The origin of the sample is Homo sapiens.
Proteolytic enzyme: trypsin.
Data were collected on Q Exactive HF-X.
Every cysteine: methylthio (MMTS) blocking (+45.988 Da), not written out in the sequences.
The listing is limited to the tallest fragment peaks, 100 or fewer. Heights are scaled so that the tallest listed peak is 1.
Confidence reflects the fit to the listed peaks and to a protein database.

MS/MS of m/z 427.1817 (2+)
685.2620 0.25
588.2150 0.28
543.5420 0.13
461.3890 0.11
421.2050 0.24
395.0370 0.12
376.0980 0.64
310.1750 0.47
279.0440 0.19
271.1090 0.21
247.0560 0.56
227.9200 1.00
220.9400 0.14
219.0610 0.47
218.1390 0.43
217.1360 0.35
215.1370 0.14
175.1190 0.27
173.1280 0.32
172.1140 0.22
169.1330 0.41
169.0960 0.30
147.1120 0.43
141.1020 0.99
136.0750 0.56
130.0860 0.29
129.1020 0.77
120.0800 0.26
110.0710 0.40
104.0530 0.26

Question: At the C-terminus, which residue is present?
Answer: The residue is lysine (K).

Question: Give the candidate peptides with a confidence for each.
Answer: {"APPCEYK": "secure, 98%"}

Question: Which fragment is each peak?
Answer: 129.1020 [y1-H2O], 130.0860 [y1-NH3], 136.0750 [immonium Y], 141.1020 [a2], 147.1120 [y1], 169.0960 [b2], 310.1750 [y2], 376.0980 [PCE internal], 421.2050 [y3-H2O], 588.2150 [y4], 685.2620 [y5]